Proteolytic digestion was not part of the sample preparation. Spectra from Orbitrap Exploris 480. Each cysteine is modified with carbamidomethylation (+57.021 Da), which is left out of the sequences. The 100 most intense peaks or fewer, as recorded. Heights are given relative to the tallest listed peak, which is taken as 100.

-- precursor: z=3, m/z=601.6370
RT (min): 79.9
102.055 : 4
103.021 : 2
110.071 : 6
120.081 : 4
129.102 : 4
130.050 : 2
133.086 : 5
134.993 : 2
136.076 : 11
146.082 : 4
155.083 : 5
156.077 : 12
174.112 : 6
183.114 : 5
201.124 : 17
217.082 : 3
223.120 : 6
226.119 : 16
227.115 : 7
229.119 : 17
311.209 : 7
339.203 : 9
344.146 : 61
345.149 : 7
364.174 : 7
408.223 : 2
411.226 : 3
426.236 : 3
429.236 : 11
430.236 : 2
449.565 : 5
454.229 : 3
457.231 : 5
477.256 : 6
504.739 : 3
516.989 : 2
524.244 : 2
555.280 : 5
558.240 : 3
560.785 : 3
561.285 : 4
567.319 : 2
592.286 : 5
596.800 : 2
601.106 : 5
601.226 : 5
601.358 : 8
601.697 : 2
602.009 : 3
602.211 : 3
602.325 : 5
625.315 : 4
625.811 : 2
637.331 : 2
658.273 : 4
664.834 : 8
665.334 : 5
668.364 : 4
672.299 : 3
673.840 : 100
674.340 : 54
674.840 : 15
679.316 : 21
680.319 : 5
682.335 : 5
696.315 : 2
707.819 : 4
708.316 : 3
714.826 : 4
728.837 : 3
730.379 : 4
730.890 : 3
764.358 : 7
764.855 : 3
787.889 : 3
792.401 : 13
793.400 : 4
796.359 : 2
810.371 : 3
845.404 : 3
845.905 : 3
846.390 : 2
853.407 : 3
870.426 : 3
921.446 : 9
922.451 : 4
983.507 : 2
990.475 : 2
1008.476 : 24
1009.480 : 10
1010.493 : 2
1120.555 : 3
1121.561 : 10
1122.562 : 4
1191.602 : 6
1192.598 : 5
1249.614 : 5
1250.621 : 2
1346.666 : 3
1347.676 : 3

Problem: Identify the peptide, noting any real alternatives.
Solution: LDDLPGALSELSDLHAH
Match probability: 99%
Alternatives: none in contention

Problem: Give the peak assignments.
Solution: E immonium = 102.055; H immonium = 110.071; internal PG = 155.083; y1 = 156.077; a2 = 201.124; internal SE = 217.082; internal PGA = 226.119; y2 = 227.115; b2 = 229.119; internal LPGA = 339.203; b3 = 344.146; b3 M+1 = 345.149; y3 = 364.174; internal PGALS = 426.236; a4 = 429.236; a4 M+1 = 430.236; b4 = 457.231; y4 = 477.256; y9++ = 504.739; internal PGALSE = 555.280; y10++ = 561.285; y5 = 592.286; y11++ = 596.800; y12++ = 625.315; y12++ M+1 = 625.811; y13-H2O++ = 664.834; y13-H2O++ M+1 = 665.334; y13++ = 673.840; y13++ M+1 = 674.340; y13++ M+2 = 674.840; y6 = 679.316; y6 M+1 = 680.319; b7 = 682.335; y14++ = 730.379; y15++ = 787.889; y7 = 792.401; y7 M+1 = 793.400; y16++ = 845.404; y16++ M+1 = 845.905; y8 = 921.446; y8 M+1 = 922.451; y9-H2O = 990.475; y9 = 1008.476; y9 M+1 = 1009.480; y10 = 1121.561; y10 M+1 = 1122.562; y12 = 1249.614; y12 M+1 = 1250.621; y13 = 1346.666; y13 M+1 = 1347.676

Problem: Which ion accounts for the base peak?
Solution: m/z: 673.840 | Ion: y13++ | Description: the last 13 residues (PGALSELSDLHAH), charge 2+

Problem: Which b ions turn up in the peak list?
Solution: b2, b3, b4 and b7.

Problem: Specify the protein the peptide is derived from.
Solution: Hemoglobin subunit alpha (HBA, P01966, Bos taurus), residues 74 to 90.